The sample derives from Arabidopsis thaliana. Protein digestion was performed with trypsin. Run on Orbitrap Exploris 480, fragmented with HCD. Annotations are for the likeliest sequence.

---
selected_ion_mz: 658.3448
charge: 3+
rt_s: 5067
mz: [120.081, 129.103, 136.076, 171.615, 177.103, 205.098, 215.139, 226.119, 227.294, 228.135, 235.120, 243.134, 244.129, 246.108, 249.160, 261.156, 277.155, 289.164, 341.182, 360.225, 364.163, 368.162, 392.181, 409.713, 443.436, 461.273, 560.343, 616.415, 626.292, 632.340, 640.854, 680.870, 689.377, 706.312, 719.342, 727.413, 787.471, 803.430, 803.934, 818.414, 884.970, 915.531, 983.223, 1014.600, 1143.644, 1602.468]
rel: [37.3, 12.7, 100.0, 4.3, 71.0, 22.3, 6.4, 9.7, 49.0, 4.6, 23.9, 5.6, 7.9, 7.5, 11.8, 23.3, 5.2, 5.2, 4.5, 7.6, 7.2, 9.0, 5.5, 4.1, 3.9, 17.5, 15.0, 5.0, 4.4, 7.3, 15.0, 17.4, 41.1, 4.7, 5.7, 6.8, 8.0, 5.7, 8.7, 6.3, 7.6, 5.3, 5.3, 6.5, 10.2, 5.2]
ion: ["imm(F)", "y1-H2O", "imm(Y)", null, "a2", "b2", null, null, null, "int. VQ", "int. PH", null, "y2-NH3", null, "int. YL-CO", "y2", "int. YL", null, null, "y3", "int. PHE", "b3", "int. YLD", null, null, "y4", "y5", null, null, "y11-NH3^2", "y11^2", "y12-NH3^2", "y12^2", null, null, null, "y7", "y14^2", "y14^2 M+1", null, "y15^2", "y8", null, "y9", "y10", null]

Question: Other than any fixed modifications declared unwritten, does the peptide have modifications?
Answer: None.

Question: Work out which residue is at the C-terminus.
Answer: K (lysine).

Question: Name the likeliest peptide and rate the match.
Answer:
  GFYLDPHEVQQVVTVNK (99%)

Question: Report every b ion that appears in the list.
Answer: b2 and b3.